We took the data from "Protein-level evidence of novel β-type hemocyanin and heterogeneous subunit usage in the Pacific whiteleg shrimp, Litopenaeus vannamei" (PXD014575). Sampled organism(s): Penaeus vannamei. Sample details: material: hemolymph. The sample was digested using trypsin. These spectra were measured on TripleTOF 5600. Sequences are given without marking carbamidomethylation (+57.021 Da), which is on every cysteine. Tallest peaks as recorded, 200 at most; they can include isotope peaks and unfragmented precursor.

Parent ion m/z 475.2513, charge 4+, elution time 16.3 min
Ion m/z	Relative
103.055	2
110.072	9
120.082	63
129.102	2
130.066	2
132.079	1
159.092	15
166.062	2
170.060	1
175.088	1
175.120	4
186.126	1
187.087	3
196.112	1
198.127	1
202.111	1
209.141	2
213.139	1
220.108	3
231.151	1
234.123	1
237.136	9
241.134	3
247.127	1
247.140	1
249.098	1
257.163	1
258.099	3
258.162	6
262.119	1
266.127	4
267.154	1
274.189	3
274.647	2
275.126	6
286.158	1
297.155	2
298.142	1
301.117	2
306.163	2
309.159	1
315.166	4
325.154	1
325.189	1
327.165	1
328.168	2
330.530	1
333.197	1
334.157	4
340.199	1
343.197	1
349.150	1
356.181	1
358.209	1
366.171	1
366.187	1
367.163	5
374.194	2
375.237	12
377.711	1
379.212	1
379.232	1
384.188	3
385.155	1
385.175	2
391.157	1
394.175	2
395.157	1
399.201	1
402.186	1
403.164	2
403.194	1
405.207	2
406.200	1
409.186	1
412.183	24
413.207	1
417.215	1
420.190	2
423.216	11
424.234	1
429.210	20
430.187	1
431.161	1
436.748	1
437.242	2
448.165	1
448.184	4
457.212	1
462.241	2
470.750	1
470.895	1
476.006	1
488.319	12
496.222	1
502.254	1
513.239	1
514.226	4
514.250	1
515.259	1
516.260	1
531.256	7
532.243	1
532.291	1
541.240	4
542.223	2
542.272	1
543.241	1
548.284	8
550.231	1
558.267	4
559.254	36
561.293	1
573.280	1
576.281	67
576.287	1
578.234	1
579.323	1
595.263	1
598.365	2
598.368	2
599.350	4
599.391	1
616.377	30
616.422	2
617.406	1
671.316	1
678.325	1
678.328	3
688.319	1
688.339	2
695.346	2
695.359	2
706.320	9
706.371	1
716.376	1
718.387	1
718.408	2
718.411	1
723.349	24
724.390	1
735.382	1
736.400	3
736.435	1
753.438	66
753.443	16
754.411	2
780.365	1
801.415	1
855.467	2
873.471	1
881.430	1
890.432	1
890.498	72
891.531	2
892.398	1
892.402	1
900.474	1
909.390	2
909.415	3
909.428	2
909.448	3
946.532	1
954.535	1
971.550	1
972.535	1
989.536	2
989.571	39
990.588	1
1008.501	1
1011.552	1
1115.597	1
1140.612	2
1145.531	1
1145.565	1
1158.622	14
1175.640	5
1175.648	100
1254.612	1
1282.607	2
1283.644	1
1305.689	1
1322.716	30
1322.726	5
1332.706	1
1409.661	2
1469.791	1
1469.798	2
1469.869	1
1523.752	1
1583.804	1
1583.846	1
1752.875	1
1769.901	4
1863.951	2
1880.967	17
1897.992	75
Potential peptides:
#1 KGENFFWVHHQLTVR (confidence 0.99)
Explained intensity: 71%
Bond coverage: 14 of 14
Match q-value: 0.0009
Observed mass: 1896.976 Da
Order not shown by the fragments: none
Peak annotations: 175.120 = y1 +R | 274.189 = y2 +V | 375.237 = y3 +T | 488.319 = y4 +L | 616.377 = y5 +Q | 753.438 = y6 +H | 890.498 = y7 +H | 989.571 = y8 +V | 330.530 = y8^3 | 1175.640 = y9 +W | 1322.716 = y10 +F | 1469.798 = y11 +F | 735.382 = y11^2 | 1583.846 = y12 +N | 1769.901 = y14 +GE | 186.126 = b2 +KG | 315.166 = b3 +E | 429.210 = b4 +N | 576.281 = b5 +F | 723.349 = b6 +F | 909.428 = b7 +W | 1008.501 = b8 +V | 1145.565 = b9 +H | 573.280 = b9^2 | 1282.607 = b10 +H | 470.895 = b11^3 +Q | 1523.752 = b12 +L | 542.272 = b13^3 +T | 257.163 = y2-17 | 358.209 = y3-17 | 598.368 = y5-18 | 599.350 = y5-17 | 736.400 = y6-17 | 873.471 = y7-17 | 436.748 = y7-18^2 | 437.242 = y7-17^2 | 971.550 = y8-18 | 972.535 = y8-17 | 1158.622 = y9-17 | 579.323 = y9-18^2 | 1305.689 = y10-17 | 1752.875 = y14-17 | 297.155 = b3-18 | 298.142 = b3-17 | 412.183 = b4-17 | 558.267 = b5-18 | 559.254 = b5-17 | 706.320 = b6-17 | 892.402 = b7-17 | 548.284 = a5 | 881.430 = a7 | 470.750 = precursor-18^4 | 1897.992 = precursor | 209.141 = int VH-28 | 234.123 = int NF-28 | 237.136 = int VH | 258.162 = int WV-28 | 262.119 = int NF | 266.127 = int HQ | 275.126 = int HH | 286.158 = int WV | 301.117 = int GEN | 306.163 = int FW-28 | 325.189 = int QLT-18 | 334.157 = int FW | 343.197 = int QLT | 374.194 = int VHH | 379.212 = int HQL | 409.186 = int NFF | 423.216 = int WVH | 448.184 = int GENF | 502.254 = int VHHQ | 110.072 = H immonium | 120.082 = F immonium | 159.092 = W immonium